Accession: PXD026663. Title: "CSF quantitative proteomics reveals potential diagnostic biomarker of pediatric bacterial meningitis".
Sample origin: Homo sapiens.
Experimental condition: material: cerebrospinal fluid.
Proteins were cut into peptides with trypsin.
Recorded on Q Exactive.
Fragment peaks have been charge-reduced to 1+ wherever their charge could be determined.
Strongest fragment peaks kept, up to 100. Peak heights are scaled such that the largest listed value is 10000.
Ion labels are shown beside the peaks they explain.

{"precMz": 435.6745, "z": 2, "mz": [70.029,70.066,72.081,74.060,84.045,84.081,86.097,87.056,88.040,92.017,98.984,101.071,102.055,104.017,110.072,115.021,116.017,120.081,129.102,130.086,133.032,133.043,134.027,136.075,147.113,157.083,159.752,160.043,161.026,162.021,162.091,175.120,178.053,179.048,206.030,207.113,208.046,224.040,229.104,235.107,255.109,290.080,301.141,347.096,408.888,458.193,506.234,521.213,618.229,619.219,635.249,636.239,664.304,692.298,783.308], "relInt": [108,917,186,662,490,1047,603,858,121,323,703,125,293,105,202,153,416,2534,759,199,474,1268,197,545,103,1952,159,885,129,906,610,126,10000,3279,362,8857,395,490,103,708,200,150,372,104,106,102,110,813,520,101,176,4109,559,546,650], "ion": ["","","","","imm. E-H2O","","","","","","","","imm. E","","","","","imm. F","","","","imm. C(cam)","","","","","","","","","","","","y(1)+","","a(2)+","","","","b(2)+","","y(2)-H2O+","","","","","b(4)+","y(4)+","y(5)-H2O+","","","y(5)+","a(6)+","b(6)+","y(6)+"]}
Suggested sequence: SFN(+0.98)RGEC(+57.02), 0.99
Modifications: deamidation on N3 and carbamidomethylation on C7
Chemical formula: C34H51N11O14S
Calculated monoisotopic mass: 869.3338 Da
Precursor mass error: +0.8 ppm
Neutral mass: 869.334 Da
Order not shown by the fragments: G5-E6